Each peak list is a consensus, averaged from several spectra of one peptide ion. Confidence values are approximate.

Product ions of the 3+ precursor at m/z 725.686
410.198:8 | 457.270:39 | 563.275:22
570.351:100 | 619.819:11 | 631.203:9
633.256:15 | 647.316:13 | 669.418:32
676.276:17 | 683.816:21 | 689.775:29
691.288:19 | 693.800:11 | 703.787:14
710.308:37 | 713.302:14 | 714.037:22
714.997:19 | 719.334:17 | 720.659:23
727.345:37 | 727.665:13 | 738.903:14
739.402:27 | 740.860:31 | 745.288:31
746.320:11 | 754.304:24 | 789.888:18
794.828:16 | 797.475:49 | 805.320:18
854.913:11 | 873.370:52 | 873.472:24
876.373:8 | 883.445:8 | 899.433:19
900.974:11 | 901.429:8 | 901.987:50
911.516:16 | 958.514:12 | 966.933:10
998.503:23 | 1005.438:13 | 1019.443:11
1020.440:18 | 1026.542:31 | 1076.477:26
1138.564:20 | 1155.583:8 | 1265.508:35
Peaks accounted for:
457.270,y4
570.351,y5
669.418,y6
797.475,y8
911.516,y9
1026.542,y10
1155.583,y11
563.275,b5
710.308,b6
873.370,b7
1020.440,b8
689.775,b11^2+
1138.564,y11-17
745.288,b13-17^2+
794.828,b14-17^2+
Best candidate: KDGVYM(+15.99)YFEDNAGVIVNPK
P(correct): 0.99
Close rivals: none found
Elemental formula: C98H147N23O31S
Residues the ladder does not order: K1-Y5, A12-G13, V16-K19

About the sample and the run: The sample comes from Zea mays. Precursor fragmentation: CID.